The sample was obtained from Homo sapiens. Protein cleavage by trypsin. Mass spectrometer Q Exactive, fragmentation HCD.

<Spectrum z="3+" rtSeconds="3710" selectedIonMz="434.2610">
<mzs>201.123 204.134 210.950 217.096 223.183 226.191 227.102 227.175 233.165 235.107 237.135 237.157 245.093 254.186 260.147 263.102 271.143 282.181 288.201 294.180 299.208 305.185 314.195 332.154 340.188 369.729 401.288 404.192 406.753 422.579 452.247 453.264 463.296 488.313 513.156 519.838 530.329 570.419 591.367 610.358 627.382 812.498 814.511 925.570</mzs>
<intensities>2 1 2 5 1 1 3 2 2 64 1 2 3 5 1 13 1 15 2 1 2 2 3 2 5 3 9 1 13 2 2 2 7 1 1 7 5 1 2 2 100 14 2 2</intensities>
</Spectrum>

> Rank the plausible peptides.
DFLLK[+57.0215]PELLR, 0.90

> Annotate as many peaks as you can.
mz,ion
288.201,y2 +LR
401.288,y3 +L
530.329,y4 +E
627.382,y5 +P
314.195,y5++
812.498,y6 +K[+57.0215]
406.753,y6++
925.570,y7 +L
463.296,y7++
519.838,y8++ +L
263.102,b2 +DF
610.358,y5-NH3
305.185,y5-H2O++
245.093,b2-H2O
235.107,a2
227.102,int. PE
227.175,int. LL
299.208,int. LK[+57.0215]
340.188,int. PEL

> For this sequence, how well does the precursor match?
m/z calculated: 434.2590. Resulting error: +4.7 ppm.